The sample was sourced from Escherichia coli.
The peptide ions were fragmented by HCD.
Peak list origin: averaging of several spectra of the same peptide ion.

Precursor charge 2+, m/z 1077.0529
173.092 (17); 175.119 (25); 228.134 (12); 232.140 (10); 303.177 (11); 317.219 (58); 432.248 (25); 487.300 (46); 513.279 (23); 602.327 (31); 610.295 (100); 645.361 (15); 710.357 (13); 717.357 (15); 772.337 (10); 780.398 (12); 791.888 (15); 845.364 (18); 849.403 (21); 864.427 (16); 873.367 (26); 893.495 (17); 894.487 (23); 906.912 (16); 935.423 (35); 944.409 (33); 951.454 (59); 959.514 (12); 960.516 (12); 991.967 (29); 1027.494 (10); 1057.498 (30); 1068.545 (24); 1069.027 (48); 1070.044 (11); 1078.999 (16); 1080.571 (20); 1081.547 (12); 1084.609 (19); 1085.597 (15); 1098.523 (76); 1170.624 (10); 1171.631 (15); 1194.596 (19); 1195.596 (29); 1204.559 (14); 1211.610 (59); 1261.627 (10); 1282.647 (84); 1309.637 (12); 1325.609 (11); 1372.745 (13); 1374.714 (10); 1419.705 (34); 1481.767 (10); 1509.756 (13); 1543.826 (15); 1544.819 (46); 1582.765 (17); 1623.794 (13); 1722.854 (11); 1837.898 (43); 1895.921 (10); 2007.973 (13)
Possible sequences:
#1 Q[Gln->pyro-Glu]LNRN[Deamidated]GLLWDNSLNVDGIK [strong, 85%]
#2 something unlisted [very weak, 15%]
Mods: cyclisation to pyroglutamate on Q1 and deamidation on N5
Formula: C94H149N27O31
Cleavages seen: 7 of 18
Protein: D-alanyl-D-alanine carboxypeptidase DacA (dacA, P0AEB2)
Location: 224-242
Species: Escherichia coli
Order not fixed by the main ion series: Q1-N5, G6-L7, W9-D10, N11-L13, N14-V15, G17-K19
Peak annotations:
- 317.22: y3
- 432.25: y4
- 610.30: b5
- 645.36: y6
- 780.40: b7
- 893.50: b8
- 959.51: y9
- 960.52: y9+i
- 1057.50: y10-NH3
- 1068.55: precursor-NH3²⁺
- 1194.60: b10
- 1543.83: y14